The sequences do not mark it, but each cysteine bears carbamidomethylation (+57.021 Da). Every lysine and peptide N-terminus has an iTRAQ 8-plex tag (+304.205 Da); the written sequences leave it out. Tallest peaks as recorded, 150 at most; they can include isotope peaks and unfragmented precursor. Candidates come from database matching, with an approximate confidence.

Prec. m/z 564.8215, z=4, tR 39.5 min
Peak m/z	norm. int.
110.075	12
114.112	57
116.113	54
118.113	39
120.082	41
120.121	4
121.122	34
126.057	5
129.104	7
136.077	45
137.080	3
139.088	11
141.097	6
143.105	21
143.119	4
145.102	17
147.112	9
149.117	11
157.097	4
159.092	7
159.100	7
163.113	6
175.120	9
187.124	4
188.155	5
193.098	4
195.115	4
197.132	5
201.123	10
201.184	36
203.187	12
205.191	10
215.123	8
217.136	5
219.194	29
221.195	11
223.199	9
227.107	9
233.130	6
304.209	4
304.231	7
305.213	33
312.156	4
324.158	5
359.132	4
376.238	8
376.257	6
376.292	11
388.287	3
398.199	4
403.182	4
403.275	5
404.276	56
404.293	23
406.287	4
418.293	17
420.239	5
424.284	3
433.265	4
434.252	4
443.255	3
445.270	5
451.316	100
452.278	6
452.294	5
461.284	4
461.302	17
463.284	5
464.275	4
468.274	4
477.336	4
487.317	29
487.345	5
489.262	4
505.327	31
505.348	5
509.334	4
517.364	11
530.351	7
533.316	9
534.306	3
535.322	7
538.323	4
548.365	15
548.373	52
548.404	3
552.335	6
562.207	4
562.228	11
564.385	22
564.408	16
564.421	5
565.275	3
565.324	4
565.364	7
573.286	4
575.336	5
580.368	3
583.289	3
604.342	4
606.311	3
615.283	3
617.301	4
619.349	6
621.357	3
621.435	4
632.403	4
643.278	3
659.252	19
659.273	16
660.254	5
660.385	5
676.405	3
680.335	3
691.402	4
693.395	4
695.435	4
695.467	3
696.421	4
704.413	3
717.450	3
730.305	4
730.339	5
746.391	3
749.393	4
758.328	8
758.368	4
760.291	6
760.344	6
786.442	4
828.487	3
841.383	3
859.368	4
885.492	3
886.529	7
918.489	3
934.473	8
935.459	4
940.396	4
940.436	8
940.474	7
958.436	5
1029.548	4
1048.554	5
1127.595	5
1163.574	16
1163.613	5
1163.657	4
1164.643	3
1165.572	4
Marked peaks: 451.316 -> y(1), 548.373 -> y(2), 695.435 -> y(3), 404.276 -> b(1), 505.327 -> b(2), 828.487 -> b(5), 885.492 -> b(6), 1048.554 -> b(7), 1163.574 -> b(8), 918.489 -> y(14)-17^2+, 487.317 -> b(2)-18, 376.292 -> a(1), 477.336 -> a(2), 136.077 -> immonium Y, 305.213 -> intact tag, 114.112 -> tag reporter, 116.113 -> tag reporter, 118.113 -> tag reporter, 120.121 -> tag reporter, 121.122 -> tag reporter, 137.080 -> immonium Y iso1
Possible peptides:
  VTPPEGYDVVTVFPK, probability 0.90
PTMs: only the fixed ones
Mass error: -4.2 ppm
Explained intensity: 39%
Cleavages seen: 9 of 14
From protein: PDZ and LIM domain 1 (PDLIM1, A0ABI7XWP8)
Protein positions: 349-363
Species: Felis catus
Measured neutral mass: 2255.257 Da
Order taken from the database: P3-E5, V9-V12

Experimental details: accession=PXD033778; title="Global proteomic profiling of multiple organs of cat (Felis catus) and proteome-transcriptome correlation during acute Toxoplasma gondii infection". Organism of origin: Felis catus. Sample conditions: time: 7 days post-infection. The proteins had been digested by trypsin. Instrument = TripleTOF 5600.